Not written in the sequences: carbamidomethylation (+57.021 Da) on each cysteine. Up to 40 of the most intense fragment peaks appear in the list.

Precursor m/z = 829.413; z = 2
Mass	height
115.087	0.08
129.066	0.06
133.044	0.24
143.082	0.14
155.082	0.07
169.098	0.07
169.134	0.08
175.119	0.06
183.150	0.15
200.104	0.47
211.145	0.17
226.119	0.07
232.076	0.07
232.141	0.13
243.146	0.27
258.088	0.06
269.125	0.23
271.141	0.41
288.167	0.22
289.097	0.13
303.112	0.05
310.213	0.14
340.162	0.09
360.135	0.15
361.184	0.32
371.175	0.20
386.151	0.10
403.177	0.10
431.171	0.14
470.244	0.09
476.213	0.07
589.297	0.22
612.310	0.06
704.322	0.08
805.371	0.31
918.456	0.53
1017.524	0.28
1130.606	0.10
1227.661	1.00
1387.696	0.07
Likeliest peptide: AAGACPLVITDIDEGR
Estimated probability: 99%
Modified residues: only the fixed ones
Elemental formula: C69H116N20O25S
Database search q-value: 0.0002
From protein: L-arabinitol 4-dehydrogenase (SMACR_01326, A0A8S8ZWD2)
Protein positions: 201-216
Species: Sordaria macrospora
Measured neutral mass: 1656.811 Da
Residues whose order the peaks leave open: none
Explained peaks:
  115.087 a2
  129.066 internal AG
  133.044 immonium C(cam)
  143.082 b2
  175.119 y1
  183.150 internal PL-CO
  200.104 b3
  211.145 internal PL
  232.076 internal AC
  232.141 y2
  243.146 a4
  271.141 b4
  289.097 internal GAC
  310.213 internal PLV
  360.135 internal AGAC
  361.184 y3
  371.175 internal CPL
  386.151 internal GACP
  403.177 a5
  431.171 b5
  470.244 internal CPLV
  476.213 y4
  589.297 y5
  704.322 y6
  805.371 y7
  918.456 y8
  1017.524 y9
  1130.606 y10
  1227.661 y11
  1387.696 y12

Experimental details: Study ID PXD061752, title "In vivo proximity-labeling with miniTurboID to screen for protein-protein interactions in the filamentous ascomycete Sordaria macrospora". Source organism: Sordaria macrospora. The sample: material: mycelium, biotin affinity-enriched proteins; medium: Biomalt maize medium. The digesting enzyme was trypsin. Instrument of acquisition: Q Exactive HF. Fragment m/z values are singly charged equivalents where a charge could be assigned, and as recorded otherwise.